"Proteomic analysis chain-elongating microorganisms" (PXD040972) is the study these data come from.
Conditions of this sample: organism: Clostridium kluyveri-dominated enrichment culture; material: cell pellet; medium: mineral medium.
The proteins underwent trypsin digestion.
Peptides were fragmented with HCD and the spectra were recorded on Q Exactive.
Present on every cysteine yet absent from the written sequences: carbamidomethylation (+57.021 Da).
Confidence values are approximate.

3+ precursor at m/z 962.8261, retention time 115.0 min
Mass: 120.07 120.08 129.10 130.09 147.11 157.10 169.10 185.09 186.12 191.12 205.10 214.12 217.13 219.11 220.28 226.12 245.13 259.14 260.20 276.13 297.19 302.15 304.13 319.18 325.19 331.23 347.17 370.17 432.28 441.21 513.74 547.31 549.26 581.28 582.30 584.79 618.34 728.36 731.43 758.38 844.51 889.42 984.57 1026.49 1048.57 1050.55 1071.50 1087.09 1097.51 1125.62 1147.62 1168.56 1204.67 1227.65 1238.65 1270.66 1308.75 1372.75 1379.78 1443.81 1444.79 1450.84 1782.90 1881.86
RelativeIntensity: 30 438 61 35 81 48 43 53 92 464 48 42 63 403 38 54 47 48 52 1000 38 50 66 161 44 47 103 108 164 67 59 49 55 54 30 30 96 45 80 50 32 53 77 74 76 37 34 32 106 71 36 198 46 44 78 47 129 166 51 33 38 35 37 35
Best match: not identified
Precursor neutral mass: 2885.456 Da